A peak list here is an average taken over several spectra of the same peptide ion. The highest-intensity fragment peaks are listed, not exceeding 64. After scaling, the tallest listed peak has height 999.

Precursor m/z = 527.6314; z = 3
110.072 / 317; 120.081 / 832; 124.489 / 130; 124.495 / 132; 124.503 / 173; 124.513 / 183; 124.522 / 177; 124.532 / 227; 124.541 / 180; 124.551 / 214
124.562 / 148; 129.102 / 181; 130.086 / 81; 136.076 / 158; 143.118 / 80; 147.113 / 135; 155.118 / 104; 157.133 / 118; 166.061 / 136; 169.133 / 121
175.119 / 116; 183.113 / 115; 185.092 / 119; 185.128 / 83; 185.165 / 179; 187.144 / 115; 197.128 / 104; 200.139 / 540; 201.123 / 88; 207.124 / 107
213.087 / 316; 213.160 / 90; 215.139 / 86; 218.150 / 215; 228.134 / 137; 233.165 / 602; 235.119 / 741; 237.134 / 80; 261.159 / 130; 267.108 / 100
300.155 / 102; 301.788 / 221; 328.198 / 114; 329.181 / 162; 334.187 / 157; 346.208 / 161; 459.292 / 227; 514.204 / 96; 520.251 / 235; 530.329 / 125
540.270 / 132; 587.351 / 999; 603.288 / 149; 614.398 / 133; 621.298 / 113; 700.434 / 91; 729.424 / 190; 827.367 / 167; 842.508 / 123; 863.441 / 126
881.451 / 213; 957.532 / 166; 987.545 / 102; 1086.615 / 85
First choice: LFPHVADTLGALQAK
Assignment confidence: 99%
Modified residues: none
Cleavages seen: 10 of 14
Protein match: Phosphoglycolate phosphatase (gph, P32662)
Order not shown by the fragments: L1-F2, P3-H4, A6-T8
Identified fragments: 587.35 = y(6), 120.08 = immonium F, 233.17 = a(2), 200.14 = y(2)-H2O, 110.07 = immonium H, 520.25 = int. PHVAD, 459.29 = y(4), 218.15 = y(2), 881.45 = b(8), 129.10 = y(1)-H2O, 329.18 = y(3)-NH3, 346.21 = y(3), 334.19 = int. PHV, 147.11 = y(1), 261.16 = b(2), 863.44 = b(8)-H2O, 530.33 = y(5), 328.20 = y(3)-H2O, 621.30 = int. PHVADT, 987.55 = y(10), 700.43 = y(7), 201.12 = y(2)-NH3, 1086.62 = y(11), 130.09 = y(1)-NH3

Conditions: Sample species: Escherichia coli. The fragmentation method was HCD.